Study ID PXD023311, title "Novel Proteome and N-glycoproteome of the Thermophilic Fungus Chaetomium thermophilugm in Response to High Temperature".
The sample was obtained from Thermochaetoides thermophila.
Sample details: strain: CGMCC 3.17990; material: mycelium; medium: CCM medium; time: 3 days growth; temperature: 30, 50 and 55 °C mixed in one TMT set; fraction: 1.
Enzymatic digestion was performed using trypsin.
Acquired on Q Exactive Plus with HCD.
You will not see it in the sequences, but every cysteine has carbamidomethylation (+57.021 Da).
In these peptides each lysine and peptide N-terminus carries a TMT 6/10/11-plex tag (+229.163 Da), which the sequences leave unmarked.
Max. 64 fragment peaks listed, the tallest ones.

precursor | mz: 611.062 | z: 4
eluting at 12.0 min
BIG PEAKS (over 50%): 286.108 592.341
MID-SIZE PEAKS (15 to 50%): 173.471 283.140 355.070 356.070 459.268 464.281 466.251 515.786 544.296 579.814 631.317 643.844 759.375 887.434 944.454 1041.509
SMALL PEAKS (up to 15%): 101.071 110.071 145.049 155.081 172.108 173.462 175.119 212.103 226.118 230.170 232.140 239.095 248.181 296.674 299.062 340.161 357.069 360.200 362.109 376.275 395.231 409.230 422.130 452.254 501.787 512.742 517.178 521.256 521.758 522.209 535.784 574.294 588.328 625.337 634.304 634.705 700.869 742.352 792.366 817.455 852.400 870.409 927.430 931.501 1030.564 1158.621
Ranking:
1. PHQPQNVGAQNPGQQGDVQGR 99%
Elemental formula: C98[13C]4H162N35[15N]O34; Backbone bonds with an ion: 18 of 20; Measured neutral mass: 2440.219 Da; Cleavage: one end was not made by the enzyme; Stretches of unproven order: P1-H2, P4-Q5
Ions assigned: imm. Q at 101.071; imm. H at 110.071; PG internal at 155.081; y1 at 175.119; NP internal at 212.103; QP internal at 226.118; whole tag at 230.170; y2 at 232.140; PGQ internal at 283.140; b3++ at 296.674; PQN internal at 340.161; y3 at 360.200; b5++ at 409.230; y4 at 459.268; b2 at 464.281; b6++ at 466.251; y10-NH3++ at 512.742; b7++ at 515.786; y10++ at 521.256; y10++ iso1 at 521.758; b8-NH3++ at 535.784; b8++ at 544.296; y5 at 574.294; b9++ at 579.814; b3 at 592.341; y6 at 631.317; b10++ at 643.844; b11++ at 700.869; y7-NH3 at 742.352; y7 at 759.375; b5 at 817.455; y8-NH3 at 870.409; y8 at 887.434; y9-NH3 at 927.430; b6 at 931.501; y9 at 944.454; b7 at 1030.564; y10 at 1041.509; b9 at 1158.621